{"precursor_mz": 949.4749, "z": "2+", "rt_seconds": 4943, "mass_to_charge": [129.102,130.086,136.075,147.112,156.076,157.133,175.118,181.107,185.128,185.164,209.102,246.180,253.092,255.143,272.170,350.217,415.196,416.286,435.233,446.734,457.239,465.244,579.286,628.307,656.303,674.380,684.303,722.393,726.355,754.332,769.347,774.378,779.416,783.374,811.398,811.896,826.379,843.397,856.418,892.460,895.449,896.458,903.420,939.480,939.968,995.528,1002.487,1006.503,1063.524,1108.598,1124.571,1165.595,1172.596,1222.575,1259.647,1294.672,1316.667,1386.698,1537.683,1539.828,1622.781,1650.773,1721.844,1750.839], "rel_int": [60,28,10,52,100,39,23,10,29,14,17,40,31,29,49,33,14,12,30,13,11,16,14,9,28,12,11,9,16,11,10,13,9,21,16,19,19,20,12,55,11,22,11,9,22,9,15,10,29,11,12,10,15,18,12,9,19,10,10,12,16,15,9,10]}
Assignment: VIHDNFGIVEGLM(ox)TTVH
Conf.: 99%
Not ruled out: n/a
Modified residues: oxidation on M13 | Molecular formula: C84H132N22O26S | Error: -2.7 ppm | Bond coverage: 13 of 16 | Specificity: one end was not made by the enzyme | Stretches of unproven order: V1-I2, G11-L12
Identified fragments: 156.076 (y1), 185.164 (a2), 255.143 (y2), 350.217 (b3), 457.239 (y4), 465.244 (b4), 579.286 (b5), 726.355 (b6), 774.378 (y7), 783.374 (b7), 811.398 (y15-CH4SO++), 811.896 (y15-CH4SO++ isotope), 843.397 (y15++), 896.458 (b8), 903.420 (y8), 995.528 (b9), 1002.487 (y9), 1108.598 (y11-CH4SO), 1124.571 (b10), 1172.596 (y11), 1294.672 (b12)

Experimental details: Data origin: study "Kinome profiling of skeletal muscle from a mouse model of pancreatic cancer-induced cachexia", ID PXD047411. Origin (species): Mus musculus. Sample details: strain: C57BL/6J; material: quadriceps muscle; extract: multiplexed kinase inhibitor bead enrichment. Protease: trypsin. Fragmentation: HCD; instrument: Q Exactive HF.